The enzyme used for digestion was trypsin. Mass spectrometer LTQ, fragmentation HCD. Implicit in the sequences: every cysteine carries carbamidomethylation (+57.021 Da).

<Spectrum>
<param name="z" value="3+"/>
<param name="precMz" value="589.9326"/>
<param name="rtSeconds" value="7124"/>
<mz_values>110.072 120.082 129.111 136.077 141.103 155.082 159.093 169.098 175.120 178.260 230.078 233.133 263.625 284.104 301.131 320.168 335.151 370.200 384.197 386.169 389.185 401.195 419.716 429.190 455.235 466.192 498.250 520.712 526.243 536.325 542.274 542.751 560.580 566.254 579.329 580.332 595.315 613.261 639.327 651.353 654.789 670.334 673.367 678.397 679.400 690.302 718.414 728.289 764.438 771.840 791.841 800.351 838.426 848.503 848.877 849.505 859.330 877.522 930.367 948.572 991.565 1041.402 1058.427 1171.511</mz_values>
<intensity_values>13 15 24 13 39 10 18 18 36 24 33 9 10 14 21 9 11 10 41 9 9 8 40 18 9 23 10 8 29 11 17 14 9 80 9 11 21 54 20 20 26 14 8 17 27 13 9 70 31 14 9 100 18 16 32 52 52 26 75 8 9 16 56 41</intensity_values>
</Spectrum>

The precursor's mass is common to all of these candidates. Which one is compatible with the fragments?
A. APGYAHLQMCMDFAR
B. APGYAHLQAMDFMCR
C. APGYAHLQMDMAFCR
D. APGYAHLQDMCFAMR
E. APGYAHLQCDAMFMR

Option: B; peptide: APGYAHLQAMDFMCR. Matches among the b and y ions: 13 for A, 19 for B, 15 for C, 14 for D and 13 for E.

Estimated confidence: firm
Fragment annotation:
imm H 110.072
imm F 120.082
imm Y 136.077
a2 141.103
internal PG 155.082
b2 169.098
y1 175.120
y2 335.151
b4 389.185
b8^2 419.716
internal GYAH 429.190
b9^2 455.235
y3 466.192
y8-H2O^2 520.712
internal PGYAH 526.243
y14^3 566.254
y4 613.261
internal PGYAHL 639.327
y10^2 654.789
y11^2 690.302
y5 728.289
y12^2 771.840
y13-NH3^2 791.841
y13^2 800.351
b8 838.426
y14^2 848.877
y6 859.330
y7 930.367
y8-NH3 1041.402
y8 1058.427
y9 1171.511
Likely also present: DNVGIVYGLAR [z=2] - b2 230.078, b4 386.169, y5 579.329, y6 678.397, y8 848.503